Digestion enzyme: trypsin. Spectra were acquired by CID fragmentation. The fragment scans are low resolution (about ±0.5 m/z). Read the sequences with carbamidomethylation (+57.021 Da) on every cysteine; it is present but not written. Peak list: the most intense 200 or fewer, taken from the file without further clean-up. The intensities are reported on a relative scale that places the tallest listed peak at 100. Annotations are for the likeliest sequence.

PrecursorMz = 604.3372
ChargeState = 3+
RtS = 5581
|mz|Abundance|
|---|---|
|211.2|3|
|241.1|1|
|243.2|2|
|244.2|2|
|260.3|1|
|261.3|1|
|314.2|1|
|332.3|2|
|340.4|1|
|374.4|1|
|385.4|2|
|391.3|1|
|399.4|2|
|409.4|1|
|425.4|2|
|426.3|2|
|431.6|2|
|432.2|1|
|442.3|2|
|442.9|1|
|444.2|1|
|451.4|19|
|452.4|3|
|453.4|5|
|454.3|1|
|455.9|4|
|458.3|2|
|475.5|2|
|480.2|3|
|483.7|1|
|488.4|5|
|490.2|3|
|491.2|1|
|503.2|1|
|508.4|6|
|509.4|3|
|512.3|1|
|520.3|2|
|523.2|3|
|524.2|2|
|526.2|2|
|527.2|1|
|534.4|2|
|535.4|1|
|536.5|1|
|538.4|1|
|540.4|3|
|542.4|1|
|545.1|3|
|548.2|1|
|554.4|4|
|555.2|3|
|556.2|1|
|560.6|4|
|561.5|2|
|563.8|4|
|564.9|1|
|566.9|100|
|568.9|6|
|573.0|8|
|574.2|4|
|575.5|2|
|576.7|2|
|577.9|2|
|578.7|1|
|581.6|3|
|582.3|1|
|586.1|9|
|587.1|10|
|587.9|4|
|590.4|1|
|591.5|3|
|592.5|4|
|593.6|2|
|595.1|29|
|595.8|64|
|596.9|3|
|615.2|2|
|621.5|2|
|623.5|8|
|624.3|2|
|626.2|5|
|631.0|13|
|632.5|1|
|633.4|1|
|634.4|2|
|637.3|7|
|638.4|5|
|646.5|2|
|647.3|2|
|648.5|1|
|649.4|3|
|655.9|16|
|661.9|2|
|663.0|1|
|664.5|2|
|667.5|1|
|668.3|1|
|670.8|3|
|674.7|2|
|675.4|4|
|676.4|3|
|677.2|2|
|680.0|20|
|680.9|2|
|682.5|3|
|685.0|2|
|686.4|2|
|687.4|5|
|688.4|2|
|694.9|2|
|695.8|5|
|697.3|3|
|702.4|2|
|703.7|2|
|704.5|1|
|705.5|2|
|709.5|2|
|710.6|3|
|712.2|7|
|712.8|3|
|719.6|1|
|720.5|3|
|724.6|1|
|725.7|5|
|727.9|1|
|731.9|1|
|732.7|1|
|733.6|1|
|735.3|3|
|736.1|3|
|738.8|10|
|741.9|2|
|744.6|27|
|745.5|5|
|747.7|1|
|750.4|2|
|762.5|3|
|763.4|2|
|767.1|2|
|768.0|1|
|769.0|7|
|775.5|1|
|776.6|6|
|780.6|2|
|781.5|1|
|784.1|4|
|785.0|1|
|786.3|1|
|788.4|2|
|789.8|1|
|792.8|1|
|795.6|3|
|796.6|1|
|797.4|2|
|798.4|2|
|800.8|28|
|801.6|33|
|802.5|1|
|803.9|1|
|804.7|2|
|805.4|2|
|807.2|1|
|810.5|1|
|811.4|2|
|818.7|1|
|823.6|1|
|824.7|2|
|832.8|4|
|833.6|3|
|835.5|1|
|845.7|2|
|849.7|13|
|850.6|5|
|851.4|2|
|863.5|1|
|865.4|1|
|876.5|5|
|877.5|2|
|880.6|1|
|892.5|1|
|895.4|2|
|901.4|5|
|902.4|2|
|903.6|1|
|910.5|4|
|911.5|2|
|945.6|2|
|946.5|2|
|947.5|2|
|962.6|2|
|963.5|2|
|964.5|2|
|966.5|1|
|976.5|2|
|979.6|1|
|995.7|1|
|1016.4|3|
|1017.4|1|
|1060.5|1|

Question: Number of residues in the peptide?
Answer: It has 16 residues.

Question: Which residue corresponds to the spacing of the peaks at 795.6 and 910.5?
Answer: The residue mass of aspartate (D) is 115.0, which matches the gap of 114.9.

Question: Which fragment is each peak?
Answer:
y8: 901.4
y8++: 451.4
y11++ +TKD: 623.5
y12++ +L: 680.0
y13++ +E: 744.6
y14++ +L: 800.8
y15++ +P: 849.7
y15+++: 566.9
b2 +LP: 211.2
b4 +LE: 453.4
b7 +LTK: 795.6
b8 +D: 910.5
b4 13C: 454.3
b7 13C: 796.6
y8 13C: 902.4
b8 13C: 911.5

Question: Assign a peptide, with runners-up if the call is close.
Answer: LPLELTKDPECAALIK [firm, 99%]

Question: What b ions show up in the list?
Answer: b2, b4, b7 and b8.

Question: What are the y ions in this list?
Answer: y8, y11, y12, y13, y14 and y15.

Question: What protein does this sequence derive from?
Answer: Osteoclast-stimulating factor 1 (CGI_10005809, K1PA22), residues 180 to 195 (shared; other genes: 1).

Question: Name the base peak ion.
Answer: m/z 566.9 is identified as y15+++, representing the last 15 residues (PLELTKDPECAALIK), charge 3+.